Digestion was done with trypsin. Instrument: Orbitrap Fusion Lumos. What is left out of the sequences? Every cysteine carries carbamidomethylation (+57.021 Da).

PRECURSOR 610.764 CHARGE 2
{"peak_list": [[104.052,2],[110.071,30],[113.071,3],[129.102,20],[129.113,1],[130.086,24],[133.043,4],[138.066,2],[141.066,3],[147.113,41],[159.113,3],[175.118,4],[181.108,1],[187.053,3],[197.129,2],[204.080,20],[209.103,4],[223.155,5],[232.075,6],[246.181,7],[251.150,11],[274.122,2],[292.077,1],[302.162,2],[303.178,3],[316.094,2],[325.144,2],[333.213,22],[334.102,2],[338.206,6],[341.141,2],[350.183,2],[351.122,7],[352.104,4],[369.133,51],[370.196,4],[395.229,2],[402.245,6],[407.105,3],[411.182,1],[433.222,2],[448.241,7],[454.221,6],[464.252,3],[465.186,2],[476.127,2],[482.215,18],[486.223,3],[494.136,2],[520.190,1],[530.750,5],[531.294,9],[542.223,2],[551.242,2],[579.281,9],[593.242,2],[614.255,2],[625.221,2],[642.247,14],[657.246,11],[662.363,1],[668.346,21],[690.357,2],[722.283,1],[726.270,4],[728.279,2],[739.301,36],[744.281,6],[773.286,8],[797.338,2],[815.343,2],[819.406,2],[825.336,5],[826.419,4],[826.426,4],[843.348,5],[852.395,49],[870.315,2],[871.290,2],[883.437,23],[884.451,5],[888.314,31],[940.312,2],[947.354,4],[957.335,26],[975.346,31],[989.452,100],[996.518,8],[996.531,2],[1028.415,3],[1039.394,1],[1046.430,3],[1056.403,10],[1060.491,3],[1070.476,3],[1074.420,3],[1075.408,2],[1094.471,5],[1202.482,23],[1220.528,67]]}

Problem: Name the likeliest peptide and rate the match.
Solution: CAHLCMDSVK 99%

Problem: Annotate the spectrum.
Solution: 147.11 y1; 246.18 y2; 333.21 y3; 448.24 y4; 579.28 y5; 852.40 y7; 989.45 y8; 1060.49 y9; 530.75 y9^2; 232.08 b2; 369.13 b3; 482.22 b4; 642.25 b5; 773.29 b6; 888.31 b7; 975.35 b8; 1074.42 b9; 129.10 y1-18; 130.09 y1-17; 722.28 y6-17; 486.22 y8-18^2; 351.12 b3-18; 957.34 b8-18; 1056.40 b9-18; 133.04 a1; 204.08 a2; 341.14 a3; 454.22 a4; 614.26 a5; 947.35 a8; 181.11 internal AH-28; 209.10 internal AH; 223.16 internal HL-28; 251.15 internal HL; 274.12 internal LC; 292.08 internal CM; 407.11 internal CMD; 411.18 internal HLC; 494.14 internal CMDS; 520.19 internal LCMD; 542.22 internal HLCM; 104.05 Imm-M; 110.07 Imm-H

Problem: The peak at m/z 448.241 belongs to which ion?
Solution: Peak at m/z 448.241, assigned y4: the last 4 residues (DSVK), charge 1+.

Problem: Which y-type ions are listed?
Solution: y1, y2, y3, y4, y5, y7, y8 and y9.

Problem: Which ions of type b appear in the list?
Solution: b2, b3, b4, b5, b6, b7, b8 and b9.